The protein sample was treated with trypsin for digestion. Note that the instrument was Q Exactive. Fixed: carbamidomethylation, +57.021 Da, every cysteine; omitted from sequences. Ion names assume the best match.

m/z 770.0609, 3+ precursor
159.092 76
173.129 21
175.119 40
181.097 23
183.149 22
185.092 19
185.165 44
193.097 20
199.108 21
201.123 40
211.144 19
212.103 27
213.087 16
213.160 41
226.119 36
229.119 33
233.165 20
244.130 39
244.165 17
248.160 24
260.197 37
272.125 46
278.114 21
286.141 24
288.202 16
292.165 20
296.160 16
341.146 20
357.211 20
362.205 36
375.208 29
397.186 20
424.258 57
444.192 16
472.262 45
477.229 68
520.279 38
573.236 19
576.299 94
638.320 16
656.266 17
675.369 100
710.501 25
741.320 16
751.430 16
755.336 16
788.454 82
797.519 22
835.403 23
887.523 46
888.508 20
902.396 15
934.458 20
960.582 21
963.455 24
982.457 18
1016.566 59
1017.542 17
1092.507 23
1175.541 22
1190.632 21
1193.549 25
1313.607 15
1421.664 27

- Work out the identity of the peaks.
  {"y2": 248.16, "y3": 362.21, "y4": 477.23, "y5": 576.30, "y6": 675.37, "y7": 788.45, "y8": 887.52, "y9": 1016.57, "b2": 292.17, "b4": 520.28, "b7": 835.40, "b8": 963.46, "b9": 1092.51, "b10": 1193.55, "b12": 1421.66, "b10-H2O": 1175.54, "int(KLD)": 357.21, "int(PSMQ)": 444.19, "int(PSMQE)": 573.24}

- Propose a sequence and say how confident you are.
  1. YKLDPSMQETVEVLVVDNTK - near certain

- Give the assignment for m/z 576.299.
  The peak at m/z 576.299 comes from y5, that is, the last 5 residues (VDNTK), charge 1+.